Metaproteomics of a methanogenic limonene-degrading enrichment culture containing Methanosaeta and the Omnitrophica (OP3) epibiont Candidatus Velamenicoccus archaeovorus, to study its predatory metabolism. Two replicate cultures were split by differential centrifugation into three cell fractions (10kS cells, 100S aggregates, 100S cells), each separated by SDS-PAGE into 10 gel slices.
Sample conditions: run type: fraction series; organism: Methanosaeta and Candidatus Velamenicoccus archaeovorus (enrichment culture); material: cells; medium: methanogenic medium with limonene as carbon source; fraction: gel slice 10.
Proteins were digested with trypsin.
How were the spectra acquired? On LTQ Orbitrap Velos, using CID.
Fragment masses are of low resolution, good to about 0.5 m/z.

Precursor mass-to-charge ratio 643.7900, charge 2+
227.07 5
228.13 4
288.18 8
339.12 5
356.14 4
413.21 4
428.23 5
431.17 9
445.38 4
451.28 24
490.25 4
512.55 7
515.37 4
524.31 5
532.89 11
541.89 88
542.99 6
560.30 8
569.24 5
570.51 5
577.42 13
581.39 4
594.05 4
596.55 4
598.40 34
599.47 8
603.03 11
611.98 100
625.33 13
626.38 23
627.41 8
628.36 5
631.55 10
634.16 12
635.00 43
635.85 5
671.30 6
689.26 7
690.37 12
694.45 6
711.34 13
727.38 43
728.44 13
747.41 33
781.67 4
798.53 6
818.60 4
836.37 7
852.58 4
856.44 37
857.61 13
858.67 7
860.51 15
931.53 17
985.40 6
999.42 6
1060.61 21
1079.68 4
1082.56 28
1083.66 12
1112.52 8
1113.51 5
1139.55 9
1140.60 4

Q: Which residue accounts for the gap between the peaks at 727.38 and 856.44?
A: The distance between the peaks is 129.06, which fits the residue mass of glutamate (E), 129.04.

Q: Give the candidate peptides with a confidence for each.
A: M[Oxidation]GPEEEFYLR - 0.99

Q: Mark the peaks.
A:
541.89: y8²⁺
635.00: p-H2O²⁺
727.38: y5
856.44: y6
598.40: y4
1082.56: y8
451.28: y3
857.61: y6 13C
728.44: y5 13C
1083.66: y8 13C
532.89: y8-H2O²⁺
1139.55: y9
431.17: b4
288.18: y2
560.30: b5
1112.52: b9
599.47: y4 13C
836.37: b7
689.26: b6
671.30: b6-H2O
985.40: y7
999.42: b8
1113.51: b9 13C
581.39: y4-NH3
1140.60: y9 13C
413.21: b4-H2O

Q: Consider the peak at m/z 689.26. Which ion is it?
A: The ion observed at m/z 689.26 is b6. It represents the first 6 residues (MGPEEE), charge 1+.

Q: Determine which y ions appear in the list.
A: y2, y3, y4, y5, y6, y7, y8 and y9.

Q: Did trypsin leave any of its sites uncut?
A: No.